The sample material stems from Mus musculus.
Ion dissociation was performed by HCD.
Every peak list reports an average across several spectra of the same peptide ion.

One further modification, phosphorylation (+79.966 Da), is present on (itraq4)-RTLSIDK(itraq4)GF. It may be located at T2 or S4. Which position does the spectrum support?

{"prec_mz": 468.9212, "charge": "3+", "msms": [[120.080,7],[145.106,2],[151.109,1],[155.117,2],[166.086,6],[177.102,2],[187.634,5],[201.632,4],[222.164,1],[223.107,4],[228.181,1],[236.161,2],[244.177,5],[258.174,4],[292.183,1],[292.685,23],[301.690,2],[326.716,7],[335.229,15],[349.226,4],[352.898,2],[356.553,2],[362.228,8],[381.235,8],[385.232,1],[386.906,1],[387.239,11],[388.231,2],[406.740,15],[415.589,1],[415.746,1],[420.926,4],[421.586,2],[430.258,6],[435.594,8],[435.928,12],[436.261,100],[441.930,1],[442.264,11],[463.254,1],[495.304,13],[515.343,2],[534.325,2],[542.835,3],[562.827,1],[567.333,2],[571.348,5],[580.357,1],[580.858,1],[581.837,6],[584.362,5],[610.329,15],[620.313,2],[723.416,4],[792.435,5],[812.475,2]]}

S4 is the site: (itraq4)-RTLS(ph)IDK(itraq4)GF. Take b2++ at 201.632, b3++ at 258.174 and b3 at 515.343: this evidence fits S4 and not T2.

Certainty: 99%
Peak labels: imm F at 120.08; tag ion at 145.11; b1++ at 151.11; y1 at 166.09; b2++ at 201.63; y2 at 223.11; b3++ at 258.17; b4-H3PO4++ at 292.69; b5-H3PO4++ at 349.23; b2-NH3 at 385.23; int DK(itraq4) at 388.23; b6-H3PO4++ at 406.74; precursor-H3PO4+++ at 436.26; y3 at 495.30; b3 at 515.34; b7-H3PO4++ at 542.84; b8-H3PO4++ at 571.35; b4-H3PO4 at 584.36; y4 at 610.33; y5 at 723.42; y6-H3PO4 at 792.44; b6-H3PO4 at 812.48